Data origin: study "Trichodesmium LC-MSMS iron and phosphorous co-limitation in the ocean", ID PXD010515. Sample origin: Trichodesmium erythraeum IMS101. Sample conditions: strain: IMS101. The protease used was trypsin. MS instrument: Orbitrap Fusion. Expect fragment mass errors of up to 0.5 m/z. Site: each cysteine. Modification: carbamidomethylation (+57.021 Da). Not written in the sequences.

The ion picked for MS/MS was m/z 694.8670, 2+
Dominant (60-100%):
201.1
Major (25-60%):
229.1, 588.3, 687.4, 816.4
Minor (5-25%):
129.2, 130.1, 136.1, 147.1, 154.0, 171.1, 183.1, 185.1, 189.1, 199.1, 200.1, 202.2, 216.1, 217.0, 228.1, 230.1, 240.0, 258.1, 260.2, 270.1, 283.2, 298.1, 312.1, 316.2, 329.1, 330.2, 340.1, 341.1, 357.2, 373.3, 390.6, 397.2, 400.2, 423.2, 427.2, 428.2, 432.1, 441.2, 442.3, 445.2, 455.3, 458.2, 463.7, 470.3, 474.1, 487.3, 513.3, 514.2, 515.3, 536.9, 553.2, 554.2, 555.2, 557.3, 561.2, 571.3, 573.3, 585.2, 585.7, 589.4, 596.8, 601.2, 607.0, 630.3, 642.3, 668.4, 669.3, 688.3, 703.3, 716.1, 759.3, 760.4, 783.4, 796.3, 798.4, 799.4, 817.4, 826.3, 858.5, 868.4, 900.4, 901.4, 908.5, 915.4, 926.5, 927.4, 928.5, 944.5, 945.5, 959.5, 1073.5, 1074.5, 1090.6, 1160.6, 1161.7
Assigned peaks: 201.1 (a2), 588.3 (y5), 816.4 (y7), 229.1 (b2), 687.4 (y6), 927.4 (y8-NH3), 817.4 (y7+i), 944.5 (y8), 1160.6 (y10), 1073.5 (y9), 260.2 (y2), 298.1 (b3-H2O), 316.2 (b3), 945.5 (y8+i), 487.3 (y4), 427.2 (b4-H2O), 147.1 (y1), 928.5 (y8-NH3+i), 555.2 (b5-H2O), 688.3 (y6+i), 373.3 (y3), 799.4 (y7-NH3), 926.5 (y8-H2O), 573.3 (b5), 1074.5 (y9+i), 470.3 (y4-NH3), 130.1 (y1-NH3), 1161.7 (y10+i), 589.4 (y5+i), 445.2 (b4), 798.4 (y7-H2O), 571.3 (y5-NH3), 783.4 (b7-H2O)
Best hit: DLSEQEVTNLLK - 0.99
Modifications: none
Formula: C59H101N15O23
Calculated monoisotopic mass: 1387.7195 Da
Backbone bonds with an ion: 10 of 11
From protein: Transferase hexapeptide repeat (Tery_4486, Q10WA2)
Protein positions: 141-152
Organism: Trichodesmium erythraeum
Precursor neutral mass: 1387.719 Da
Stretches of unproven order: D1-L2